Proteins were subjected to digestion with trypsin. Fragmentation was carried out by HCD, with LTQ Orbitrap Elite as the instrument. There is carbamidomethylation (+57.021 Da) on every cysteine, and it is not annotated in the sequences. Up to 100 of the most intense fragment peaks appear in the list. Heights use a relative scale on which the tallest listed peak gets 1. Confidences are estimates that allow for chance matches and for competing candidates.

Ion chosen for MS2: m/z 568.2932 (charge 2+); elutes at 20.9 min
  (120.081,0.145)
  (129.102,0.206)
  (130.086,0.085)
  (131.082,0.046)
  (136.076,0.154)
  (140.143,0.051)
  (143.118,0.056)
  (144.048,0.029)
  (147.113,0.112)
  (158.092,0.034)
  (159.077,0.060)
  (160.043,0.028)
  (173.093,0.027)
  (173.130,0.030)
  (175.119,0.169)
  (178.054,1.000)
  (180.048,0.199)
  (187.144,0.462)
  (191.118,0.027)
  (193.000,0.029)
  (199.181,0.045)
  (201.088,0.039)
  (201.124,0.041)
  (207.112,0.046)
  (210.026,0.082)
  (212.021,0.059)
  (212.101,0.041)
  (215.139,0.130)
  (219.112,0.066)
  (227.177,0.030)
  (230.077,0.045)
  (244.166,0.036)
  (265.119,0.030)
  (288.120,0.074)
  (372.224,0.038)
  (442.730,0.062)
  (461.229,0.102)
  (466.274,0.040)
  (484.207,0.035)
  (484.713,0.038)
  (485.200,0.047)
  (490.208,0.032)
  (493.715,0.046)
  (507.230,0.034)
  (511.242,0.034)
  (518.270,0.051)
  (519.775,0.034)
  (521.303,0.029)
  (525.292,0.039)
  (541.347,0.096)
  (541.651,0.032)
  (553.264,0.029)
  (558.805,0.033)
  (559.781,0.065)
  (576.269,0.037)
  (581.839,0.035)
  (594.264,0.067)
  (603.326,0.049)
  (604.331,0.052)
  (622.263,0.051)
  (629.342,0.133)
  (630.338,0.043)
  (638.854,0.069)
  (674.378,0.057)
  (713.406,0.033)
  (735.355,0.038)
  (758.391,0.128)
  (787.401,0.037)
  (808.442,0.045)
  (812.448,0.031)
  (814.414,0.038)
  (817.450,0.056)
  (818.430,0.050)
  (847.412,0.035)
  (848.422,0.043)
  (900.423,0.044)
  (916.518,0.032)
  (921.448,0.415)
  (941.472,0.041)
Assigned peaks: y1 (175.119); y3 (466.274); y4 (629.342); y5 (758.391); y6 (921.448); y6++ (461.229); b2 (215.139); y1-NH3 (158.092); a2 (187.144); p-NH3++ (559.781); Y immonium (136.076)
Top candidate: TIYEYYKR (strong)
PTMs: none | Chemical formula: C54H78N12O15 | Calculated mass: 1134.5710 Da | Precursor mass error: +0.8 ppm | Share of listed intensity explained: 29% | Bonds covered: 5 of 7 | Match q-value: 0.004 | Observed mass: 1134.572 Da